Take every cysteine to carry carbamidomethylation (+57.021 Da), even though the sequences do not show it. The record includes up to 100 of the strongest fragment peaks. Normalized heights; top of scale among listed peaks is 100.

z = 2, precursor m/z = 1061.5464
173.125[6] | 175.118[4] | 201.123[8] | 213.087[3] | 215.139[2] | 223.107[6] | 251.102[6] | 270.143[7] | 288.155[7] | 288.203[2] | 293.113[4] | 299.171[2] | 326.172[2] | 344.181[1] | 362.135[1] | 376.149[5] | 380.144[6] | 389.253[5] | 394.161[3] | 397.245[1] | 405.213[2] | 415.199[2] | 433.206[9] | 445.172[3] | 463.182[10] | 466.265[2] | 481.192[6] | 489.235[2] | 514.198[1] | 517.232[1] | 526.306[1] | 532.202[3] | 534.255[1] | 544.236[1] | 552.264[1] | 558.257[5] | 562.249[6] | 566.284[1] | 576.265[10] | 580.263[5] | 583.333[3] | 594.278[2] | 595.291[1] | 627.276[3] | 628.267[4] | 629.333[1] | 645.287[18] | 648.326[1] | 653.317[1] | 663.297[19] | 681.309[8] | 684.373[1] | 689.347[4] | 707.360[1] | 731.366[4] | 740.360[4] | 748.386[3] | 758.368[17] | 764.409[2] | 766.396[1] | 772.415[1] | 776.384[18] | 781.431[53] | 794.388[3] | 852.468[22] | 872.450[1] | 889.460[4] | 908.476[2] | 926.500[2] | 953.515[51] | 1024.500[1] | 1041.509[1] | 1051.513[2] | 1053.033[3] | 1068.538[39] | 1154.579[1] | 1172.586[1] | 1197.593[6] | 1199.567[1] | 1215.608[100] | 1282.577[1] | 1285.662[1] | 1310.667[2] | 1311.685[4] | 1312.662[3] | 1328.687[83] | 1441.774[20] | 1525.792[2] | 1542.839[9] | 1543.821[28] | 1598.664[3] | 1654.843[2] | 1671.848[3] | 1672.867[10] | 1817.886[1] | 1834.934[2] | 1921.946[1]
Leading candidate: SLSYETIIFDTAPTGHTLR, very high
PTMs: none | Chemical formula: C95H148N24O31 | Calculated monoisotopic mass: 2121.0742 Da | Mass error: +1.9 ppm | Share of listed intensity explained: 76% | Bonds covered: 17 of 18 | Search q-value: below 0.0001 | Measured neutral mass: 2121.078 Da | Order not fixed by the main ion series: S1-L2
Peak labels:
mz,ion
173.125,a2
175.118,y1
201.123,b2
215.139,internal TI
223.107,internal SY-CO
251.102,internal SY
270.143,b3-H2O
288.155,b3
288.203,y2
293.113,internal YE
326.172,internal ETI-H2O
344.181,internal ETI
362.135,internal SYE-H2O
376.149,internal YET-H2O
380.144,internal SYE
389.253,y3
394.161,internal YET
433.206,b4-H2O
481.192,internal SYET
526.306,y4
552.264,a5
562.249,b5-H2O
580.263,b5
583.333,y5
653.317,a6
663.297,b6-H2O
681.309,b6
684.373,y6
764.409,y7-NH3
766.396,a7
776.384,b7-H2O
781.431,y7
794.388,b7
852.468,y8
889.460,b8-H2O
953.515,y9
1051.513,y10-NH3
1053.033,p-NH3++
1068.538,y10
1197.593,y11-H2O
1215.608,y11
1310.667,y12-H2O
1311.685,y12-NH3
1328.687,y12
1441.774,y13
1525.792,y14-NH3
1542.839,y14
1654.843,y15-NH3
1671.848,y15
1817.886,y16-NH3
1834.934,y16
1921.946,y17

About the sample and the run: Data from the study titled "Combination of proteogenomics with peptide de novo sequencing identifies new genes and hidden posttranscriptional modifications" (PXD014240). The sample comes from Sordaria macrospora. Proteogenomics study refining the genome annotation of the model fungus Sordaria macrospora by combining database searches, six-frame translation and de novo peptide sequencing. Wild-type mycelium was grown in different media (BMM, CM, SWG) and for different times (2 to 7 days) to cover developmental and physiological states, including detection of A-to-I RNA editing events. Cleavage enzyme: trypsin.